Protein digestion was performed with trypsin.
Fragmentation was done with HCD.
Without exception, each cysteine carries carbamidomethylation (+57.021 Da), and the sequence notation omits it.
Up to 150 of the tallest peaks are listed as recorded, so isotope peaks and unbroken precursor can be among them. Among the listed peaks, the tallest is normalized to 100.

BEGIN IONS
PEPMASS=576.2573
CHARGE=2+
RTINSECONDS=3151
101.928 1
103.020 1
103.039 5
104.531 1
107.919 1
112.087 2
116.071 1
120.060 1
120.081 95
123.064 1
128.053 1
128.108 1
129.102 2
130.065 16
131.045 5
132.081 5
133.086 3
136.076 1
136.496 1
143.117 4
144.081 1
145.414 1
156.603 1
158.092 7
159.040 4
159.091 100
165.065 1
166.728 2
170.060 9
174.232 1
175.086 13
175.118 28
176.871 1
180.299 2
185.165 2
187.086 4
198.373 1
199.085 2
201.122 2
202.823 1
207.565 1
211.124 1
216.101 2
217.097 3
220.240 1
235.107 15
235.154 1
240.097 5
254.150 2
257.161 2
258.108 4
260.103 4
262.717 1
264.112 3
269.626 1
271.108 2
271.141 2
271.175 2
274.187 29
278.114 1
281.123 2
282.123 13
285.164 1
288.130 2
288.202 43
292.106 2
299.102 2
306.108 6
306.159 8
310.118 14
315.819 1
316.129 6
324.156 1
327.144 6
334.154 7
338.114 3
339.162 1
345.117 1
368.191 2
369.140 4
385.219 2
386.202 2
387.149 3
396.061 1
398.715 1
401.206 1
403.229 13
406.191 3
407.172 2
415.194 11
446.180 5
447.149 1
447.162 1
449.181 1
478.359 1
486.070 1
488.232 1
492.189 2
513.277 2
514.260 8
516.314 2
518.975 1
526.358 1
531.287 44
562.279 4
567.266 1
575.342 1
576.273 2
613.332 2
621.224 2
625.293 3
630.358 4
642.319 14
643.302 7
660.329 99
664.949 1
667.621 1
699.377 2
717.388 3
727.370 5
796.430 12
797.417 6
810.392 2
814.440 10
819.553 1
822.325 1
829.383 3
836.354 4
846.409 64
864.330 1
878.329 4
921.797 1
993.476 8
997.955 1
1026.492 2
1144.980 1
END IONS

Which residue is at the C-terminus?
R, arginine.

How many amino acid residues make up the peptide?
It contains 8 residues.

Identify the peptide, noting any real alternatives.
1. (carb)-DFWEQEVR | near certain

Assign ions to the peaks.
  159.091 immonium W
  660.329 y5
  120.081 immonium F
  846.409 y6
  531.287 y4
  274.187 y2
  175.118 y1
  642.319 y5-H2O
  403.229 y3
  415.194 y6-NH3++
  514.260 y4-NH3
  993.476 y7
  306.159 int FW-CO
  643.302 y5-NH3
  334.154 int FW
  158.092 y1-NH3
  306.108 b2
  316.129 int WE
  131.045 a1
  240.097 int EQ-H2O
  878.329 b6
  369.140 int EQE-H2O
  159.040 b1
  258.108 int EQ
  829.383 y6-NH3
  387.149 int EQE
  513.277 y4-H2O
  257.161 y2-NH3
  112.087 immonium R-NH3
  492.189 b3
  385.219 y3-H2O
  386.202 y3-NH3
  621.224 b4
  278.114 a2
  488.232 y7-H2O++

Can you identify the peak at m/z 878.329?
The peak at m/z 878.329 is b6: the first 6 residues (DFWEQE), charge 1+.

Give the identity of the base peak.
The ion observed at m/z 159.091 is immonium W. It represents the immonium ion of tryptophan.

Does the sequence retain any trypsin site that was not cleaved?
There are none.